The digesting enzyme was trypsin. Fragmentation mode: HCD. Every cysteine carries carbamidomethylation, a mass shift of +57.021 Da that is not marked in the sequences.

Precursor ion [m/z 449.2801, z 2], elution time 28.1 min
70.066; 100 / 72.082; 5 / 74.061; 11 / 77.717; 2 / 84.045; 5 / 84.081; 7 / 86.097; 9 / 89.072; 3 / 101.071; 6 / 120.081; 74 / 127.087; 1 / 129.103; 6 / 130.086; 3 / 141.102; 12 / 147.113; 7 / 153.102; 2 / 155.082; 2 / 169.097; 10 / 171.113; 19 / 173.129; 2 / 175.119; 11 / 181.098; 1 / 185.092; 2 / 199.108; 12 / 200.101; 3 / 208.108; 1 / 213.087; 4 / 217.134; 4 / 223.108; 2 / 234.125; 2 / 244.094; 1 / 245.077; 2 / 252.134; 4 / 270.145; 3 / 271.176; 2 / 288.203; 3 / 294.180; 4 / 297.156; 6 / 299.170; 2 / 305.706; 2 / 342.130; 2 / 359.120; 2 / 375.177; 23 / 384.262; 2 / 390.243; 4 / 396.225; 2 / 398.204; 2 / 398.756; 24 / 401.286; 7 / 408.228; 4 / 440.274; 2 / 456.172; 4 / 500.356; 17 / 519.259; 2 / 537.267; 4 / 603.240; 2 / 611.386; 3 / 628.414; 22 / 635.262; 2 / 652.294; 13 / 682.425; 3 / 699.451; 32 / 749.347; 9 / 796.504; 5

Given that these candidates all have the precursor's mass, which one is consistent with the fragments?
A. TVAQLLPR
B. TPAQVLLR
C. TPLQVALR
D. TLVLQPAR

B, i.e. TPAQVLLR. Counting the matched b and y ions gives 3 for A, 11 for B, 6 for C and 3 for D.

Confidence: confident, 99%
Peaks accounted for: 175.12 (y1), 288.20 (y2), 401.29 (y3), 500.36 (y4), 628.41 (y5), 699.45 (y6), 796.50 (y7), 398.76 (y7(2+)), 199.11 (b2), 270.15 (b3), 398.20 (b4), 271.18 (y2-NH3), 384.26 (y3-NH3), 611.39 (y5-NH3), 682.43 (y6-NH3), 390.24 (y7-NH3(2+)), 181.10 (b2-H2O), 252.13 (b3-H2O), 74.06 (a1), 171.11 (a2), 440.27 (precursor-H2O(2+)), 141.10 (PA-CO internal), 169.10 (PA internal), 200.10 (AQ internal), 297.16 (PAQ internal), 299.17 (AQV internal), 396.23 (PAQV internal), 70.07 (imm(P)), 72.08 (imm(V)), 84.05 (imm(Q-NH3)), 86.10 (imm(L/I)), 101.07 (imm(Q))